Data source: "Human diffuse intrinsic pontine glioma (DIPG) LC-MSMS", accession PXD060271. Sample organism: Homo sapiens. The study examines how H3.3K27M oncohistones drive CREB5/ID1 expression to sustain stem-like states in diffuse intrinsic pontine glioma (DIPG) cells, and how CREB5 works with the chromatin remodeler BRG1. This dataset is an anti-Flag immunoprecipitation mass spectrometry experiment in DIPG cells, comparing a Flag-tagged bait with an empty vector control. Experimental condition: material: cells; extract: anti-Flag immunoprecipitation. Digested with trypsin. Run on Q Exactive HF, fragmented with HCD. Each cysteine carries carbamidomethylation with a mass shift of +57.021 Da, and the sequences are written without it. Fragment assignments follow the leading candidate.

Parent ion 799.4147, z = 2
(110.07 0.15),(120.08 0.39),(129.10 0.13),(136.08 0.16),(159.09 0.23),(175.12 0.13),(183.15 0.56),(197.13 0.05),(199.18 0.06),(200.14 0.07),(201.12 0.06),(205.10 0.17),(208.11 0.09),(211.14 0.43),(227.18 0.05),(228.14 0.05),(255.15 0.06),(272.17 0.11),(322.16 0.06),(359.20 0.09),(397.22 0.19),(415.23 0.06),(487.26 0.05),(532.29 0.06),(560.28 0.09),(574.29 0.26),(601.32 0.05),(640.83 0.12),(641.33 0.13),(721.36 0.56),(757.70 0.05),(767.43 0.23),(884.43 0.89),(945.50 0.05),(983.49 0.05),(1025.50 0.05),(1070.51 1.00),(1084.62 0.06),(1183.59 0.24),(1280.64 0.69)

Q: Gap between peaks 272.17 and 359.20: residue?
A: The match is serine (S): gap 87.03, residue mass 87.03.

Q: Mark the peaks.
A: immonium F at 120.08, immonium Y at 136.08, immonium W at 159.09, y1 at 175.12, internal-IP-CO at 183.15, b2 at 205.10, internal-IP at 211.14, y2-NH3 at 255.15, y2 at 272.17, y3 at 359.20, b4-H2O at 397.22, b4 at 415.23, y4 at 487.26, internal-PLWY at 560.28, y5 at 574.29, y10 2+ at 640.83, y10 2+ isotope at 641.33, y6 at 721.36, y7 at 884.43, y8 at 1070.51, y9 at 1183.59, y10 at 1280.64

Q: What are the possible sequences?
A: FGIPLWYFSQSPR
Confidence: high, 99%
Other candidates: none in contention

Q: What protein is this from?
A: SUN domain-containing protein 1 (SUN1, O94901), residues 644 to 656.

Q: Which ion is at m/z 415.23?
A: The ion observed at m/z 415.23 is b4. It represents the first 4 residues (FGIP), charge 1+.